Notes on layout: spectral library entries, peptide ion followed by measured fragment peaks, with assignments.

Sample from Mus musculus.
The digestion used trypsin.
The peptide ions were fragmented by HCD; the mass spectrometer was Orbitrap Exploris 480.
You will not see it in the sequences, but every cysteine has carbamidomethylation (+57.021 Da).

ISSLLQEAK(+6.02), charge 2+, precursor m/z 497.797
201.123,1.000[b2+] 881.505,0.450[y8+]
120.081,0.404 133.086,0.392
794.477,0.369[y7+] 110.072,0.306
173.129,0.301[a2+] 479.207,0.261
612.406,0.260 135.123,0.232[y1-H2O+]
229.119,0.231 594.359,0.231[y5+]
725.493,0.191 437.280,0.190
131.108,0.173 155.070,0.170
129.102,0.170 448.254,0.165
153.133,0.140[y1+] 136.076,0.119
270.146,0.118[b3-H2O+] 481.275,0.115[y4+]
115.087,0.110 126.092,0.109
607.387,0.108 183.114,0.107[b2-H2O+]
111.045,0.103 720.479,0.102
312.981,0.099 707.441,0.095[y6+]
231.055,0.089 175.099,0.088
136.107,0.084[y1-NH3+] 436.280,0.083
287.081,0.077 353.215,0.077[y3+]
175.120,0.077 290.219,0.073
242.151,0.068 123.081,0.067
676.442,0.066 125.060,0.064
224.169,0.064[y2+] 464.247,0.061[y4-NH3+]
201.100,0.060 335.205,0.058[y3-H2O+]
325.099,0.057 159.078,0.057
330.991,0.057 187.145,0.053
808.462,0.053 131.071,0.051
170.082,0.050 796.473,0.048
159.093,0.046 693.433,0.046
616.335,0.045 147.114,0.045
239.089,0.044 197.080,0.044
152.129,0.044 571.330,0.043
111.081,0.043 439.246,0.043
Match probability: 0.99